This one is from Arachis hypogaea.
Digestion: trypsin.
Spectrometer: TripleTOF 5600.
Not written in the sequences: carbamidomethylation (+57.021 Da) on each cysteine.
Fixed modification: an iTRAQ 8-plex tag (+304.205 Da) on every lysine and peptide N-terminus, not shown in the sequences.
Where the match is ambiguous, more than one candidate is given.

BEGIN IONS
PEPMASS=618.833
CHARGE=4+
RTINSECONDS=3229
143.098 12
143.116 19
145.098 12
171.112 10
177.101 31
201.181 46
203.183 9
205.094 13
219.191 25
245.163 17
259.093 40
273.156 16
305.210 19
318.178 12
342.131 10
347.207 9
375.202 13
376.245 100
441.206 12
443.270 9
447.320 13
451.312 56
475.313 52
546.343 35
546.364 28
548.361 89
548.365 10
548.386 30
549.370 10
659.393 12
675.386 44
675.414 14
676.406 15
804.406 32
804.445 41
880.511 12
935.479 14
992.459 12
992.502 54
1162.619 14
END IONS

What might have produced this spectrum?
AVAEEMGIGFLGIGFQPK (confidence 99%)

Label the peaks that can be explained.
143.12 (internal VA-CO), 171.11 (internal VA), 177.10 (internal GF-CO), 205.09 (internal GF), 259.09 (internal EE), 305.21 (intact tag), 318.18 (internal IGF), 375.20 (internal GIGF), 376.25 (b1+), 447.32 (a2+), 451.31 (y1+), 475.31 (b2+), 546.36 (b3+), 548.37 (y2+), 659.39 (y3-NH3+), 675.39 (b4+), 676.41 (y3+), 804.45 (b5+), 880.51 (y5+), 935.48 (b6+), 992.50 (b7+), 1162.62 (b9+)